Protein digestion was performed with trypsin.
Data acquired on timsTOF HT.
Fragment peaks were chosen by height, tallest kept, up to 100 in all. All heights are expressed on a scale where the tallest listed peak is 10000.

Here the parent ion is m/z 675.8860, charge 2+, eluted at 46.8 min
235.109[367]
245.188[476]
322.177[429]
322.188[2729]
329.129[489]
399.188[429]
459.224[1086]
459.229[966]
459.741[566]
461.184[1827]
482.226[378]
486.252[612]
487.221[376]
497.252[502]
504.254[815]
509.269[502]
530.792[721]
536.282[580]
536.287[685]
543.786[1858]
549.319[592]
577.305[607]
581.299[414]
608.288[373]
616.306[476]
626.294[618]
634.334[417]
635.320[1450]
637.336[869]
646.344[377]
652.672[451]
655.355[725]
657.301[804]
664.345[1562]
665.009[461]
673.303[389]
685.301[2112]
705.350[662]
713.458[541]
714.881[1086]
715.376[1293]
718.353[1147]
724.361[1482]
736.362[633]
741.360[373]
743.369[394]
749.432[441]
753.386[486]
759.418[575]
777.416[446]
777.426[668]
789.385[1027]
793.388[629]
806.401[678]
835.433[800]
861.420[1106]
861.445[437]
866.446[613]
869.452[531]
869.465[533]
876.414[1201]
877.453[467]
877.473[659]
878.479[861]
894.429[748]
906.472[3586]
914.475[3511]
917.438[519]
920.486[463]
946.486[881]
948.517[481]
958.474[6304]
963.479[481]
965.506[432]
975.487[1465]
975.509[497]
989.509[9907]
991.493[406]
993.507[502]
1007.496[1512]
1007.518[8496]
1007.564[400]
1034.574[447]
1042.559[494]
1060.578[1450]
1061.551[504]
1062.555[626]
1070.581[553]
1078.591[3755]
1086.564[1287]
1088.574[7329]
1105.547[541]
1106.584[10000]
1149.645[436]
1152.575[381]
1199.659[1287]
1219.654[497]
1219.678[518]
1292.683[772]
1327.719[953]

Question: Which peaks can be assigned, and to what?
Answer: y2+ +IL (245.188), b6+ (577.305), b7+ +S (664.345), b8+ +I (777.426), b9+ +Q(+0.98) (906.472), b10+ +T (1007.518), b10++ (504.254), b11+ +V (1106.584), b12+ +I (1219.678), b8-H2O+ (759.418), b10-H2O+ (989.509), b11-H2O+ (1088.574), a6+ (549.319), a8+ (749.432), a9+ (878.479), a11+ (1078.591), internal PAHSIQ(+0.98) (635.320)

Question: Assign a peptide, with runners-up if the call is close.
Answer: LSAPAHSIQ(+0.98)TVIL [confident]

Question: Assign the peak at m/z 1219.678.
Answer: You are looking at b12+ at m/z 1219.678, which corresponds to the first 12 residues (LSAPAHSIQTVI), charge 1+.

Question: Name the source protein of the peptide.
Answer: Glycosyl hydrolase (D1631_10205, A0A3M7TL98), residues 469 to 481; the same sequence is also encoded elsewhere (other genes: 1).

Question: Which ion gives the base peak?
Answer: It is b11+ at m/z 1106.584: the first 11 residues (LSAPAHSIQTV), charge 1+.